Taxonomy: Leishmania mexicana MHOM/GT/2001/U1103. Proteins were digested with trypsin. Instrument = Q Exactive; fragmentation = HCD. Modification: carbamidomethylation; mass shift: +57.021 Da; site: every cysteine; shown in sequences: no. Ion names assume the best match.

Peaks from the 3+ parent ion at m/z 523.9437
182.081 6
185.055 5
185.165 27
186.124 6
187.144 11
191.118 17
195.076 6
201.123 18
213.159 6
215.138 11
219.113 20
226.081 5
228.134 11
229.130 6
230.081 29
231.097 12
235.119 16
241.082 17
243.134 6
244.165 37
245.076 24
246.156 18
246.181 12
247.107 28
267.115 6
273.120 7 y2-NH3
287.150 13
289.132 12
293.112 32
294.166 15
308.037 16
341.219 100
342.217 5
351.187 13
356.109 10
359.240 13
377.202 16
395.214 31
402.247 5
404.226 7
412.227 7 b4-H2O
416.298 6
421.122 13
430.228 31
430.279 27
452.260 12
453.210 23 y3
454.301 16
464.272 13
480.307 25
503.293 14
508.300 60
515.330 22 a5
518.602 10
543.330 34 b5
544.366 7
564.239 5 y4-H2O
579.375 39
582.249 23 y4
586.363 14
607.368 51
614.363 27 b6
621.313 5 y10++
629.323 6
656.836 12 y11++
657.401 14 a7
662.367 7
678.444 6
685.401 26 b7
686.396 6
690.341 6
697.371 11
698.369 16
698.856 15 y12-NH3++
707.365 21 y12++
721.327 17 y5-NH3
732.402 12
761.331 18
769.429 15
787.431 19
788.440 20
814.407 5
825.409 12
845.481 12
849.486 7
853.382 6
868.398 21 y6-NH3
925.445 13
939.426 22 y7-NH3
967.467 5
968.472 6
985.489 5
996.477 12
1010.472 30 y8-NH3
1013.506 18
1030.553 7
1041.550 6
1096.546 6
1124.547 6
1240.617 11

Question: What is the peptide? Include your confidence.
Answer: RTATIAAFREYDR (99%)

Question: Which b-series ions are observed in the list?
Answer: b5, b6 and b7.

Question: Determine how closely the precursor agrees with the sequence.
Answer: The calculated m/z equals 523.9426; accordingly, the error equals +2.1 ppm.

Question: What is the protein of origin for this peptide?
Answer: EF-hand domain-containing protein (LMXM_11_0810, E9ANM5), residues 903 to 915.

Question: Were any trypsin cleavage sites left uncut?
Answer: Number missed: 2, directly after R1 and R9.